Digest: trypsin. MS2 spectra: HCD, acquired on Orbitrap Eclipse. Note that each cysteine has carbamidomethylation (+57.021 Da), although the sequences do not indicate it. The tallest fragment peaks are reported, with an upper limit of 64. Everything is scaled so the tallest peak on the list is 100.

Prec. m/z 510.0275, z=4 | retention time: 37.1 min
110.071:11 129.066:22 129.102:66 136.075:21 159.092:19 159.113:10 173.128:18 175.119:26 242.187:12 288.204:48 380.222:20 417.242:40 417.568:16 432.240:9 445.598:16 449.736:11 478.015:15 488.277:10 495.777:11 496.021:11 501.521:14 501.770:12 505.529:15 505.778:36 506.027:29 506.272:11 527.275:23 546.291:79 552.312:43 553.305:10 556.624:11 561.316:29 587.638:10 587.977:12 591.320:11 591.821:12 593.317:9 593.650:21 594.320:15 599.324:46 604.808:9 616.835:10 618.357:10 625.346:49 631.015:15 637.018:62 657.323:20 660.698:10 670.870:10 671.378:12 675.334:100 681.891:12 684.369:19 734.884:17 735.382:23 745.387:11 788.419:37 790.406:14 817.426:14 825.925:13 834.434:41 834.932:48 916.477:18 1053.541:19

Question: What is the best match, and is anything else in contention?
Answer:
* GALKAQTWKHQLEEELR (prob. 0.99)

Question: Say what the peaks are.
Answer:
ion	m/z
y1+	175.119
y2+	288.204
y3+	417.242
y4+	546.291
y5+	675.334
y6+	788.419
y7+	916.477
y8+	1053.541
y8++	527.275
y9++	591.320
y11++	734.884
y13++	834.434
y13+++	556.624
y14+++	599.324
y15+++	637.018
y15++++	478.015
y16+++	660.698
y16++++	495.777
b2+	129.066
b10++	561.316
b11++	625.346
b12++	681.891
y5-H2O+	657.323
y7-H2O++	449.736
y12-NH3++	790.406
y13-NH3++	825.925
b6-NH3+	552.312
b11-NH3++	616.835
parent-H2O++++	505.529
parent-NH3++++	505.778
int. LK	242.187
imm H	110.071
imm W	159.092
parent-NH3++++ isotope	506.027
y9++ isotope	591.821
y11++ isotope	735.382
y13++ isotope	834.932